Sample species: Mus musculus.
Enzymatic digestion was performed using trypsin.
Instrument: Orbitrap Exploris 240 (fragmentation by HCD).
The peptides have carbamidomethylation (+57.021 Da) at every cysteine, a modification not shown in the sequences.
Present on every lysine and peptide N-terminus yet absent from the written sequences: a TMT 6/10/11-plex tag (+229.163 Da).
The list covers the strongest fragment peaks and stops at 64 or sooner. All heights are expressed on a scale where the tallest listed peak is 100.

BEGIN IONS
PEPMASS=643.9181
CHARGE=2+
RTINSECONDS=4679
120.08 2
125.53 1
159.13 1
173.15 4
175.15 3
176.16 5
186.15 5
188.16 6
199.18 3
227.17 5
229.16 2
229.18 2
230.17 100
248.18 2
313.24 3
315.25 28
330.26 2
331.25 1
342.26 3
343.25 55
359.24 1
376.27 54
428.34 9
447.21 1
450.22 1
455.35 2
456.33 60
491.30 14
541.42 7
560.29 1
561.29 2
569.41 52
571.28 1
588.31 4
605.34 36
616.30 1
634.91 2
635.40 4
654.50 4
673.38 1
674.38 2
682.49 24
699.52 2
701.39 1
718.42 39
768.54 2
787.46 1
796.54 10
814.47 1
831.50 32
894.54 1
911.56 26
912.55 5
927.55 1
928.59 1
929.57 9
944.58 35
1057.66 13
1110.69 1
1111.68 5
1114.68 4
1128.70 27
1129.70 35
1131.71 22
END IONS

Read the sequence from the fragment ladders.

The precursor, m/z 643.9181 with charge state 2+, has neutral mass 1285.822 Da.

Series: y; read from: C-terminus; start: water plus a proton (19.018):
y1 376.27: +357.25 = K(+229.16)
y2 491.30: +115.03 = D
y3 605.34: +114.04 = N
y4 718.42: +113.08 = L/I
y5 831.50: +113.08 = L/I
y6 944.58: +113.08 = L/I
What remains between the final y ion and the whole peptide (MH+)? 342.25 = L/I with the terminal +229.16

b series from the N-terminal end, starting value H+ (1.007):
b1 343.25: +342.24 = L/I with the terminal +229.16
b2 456.33: +113.08 = L/I
b3 569.41: +113.08 = L/I
b4 682.49: +113.08 = L/I
b5 796.54: +114.05 = N
b6 911.56: +115.02 = D
What is left from the last b ion to MH+ less water: 357.26 = K(+229.16)

The peptide in the match is LLLLNDK, at 1285.838 Da by calculation. The masses do not tell L from I, so that choice is not read from the ladders.

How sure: almost certain, 99%
Matched peaks: 199.18 [internal-LL-CO] | 227.17 [internal-LL] | 230.17 [cleaved tag] | 315.25 [a1] | 343.25 [b1] | 359.24 [y1-NH3] | 376.27 [y1] | 428.34 [a2] | 456.33 [b2] | 491.30 [y2] | 541.42 [a3] | 569.41 [b3] | 588.31 [y3-NH3] | 605.34 [y3] | 634.91 [precursor-H2O(2+)] | 635.40 [precursor-NH3(2+)] | 654.50 [a4] | 682.49 [b4] | 701.39 [y4-NH3] | 718.42 [y4] | 768.54 [a5] | 796.54 [b5] | 814.47 [y5-NH3] | 831.50 [y5] | 894.54 [b6-NH3] | 911.56 [b6] | 927.55 [y6-NH3] | 944.58 [y6]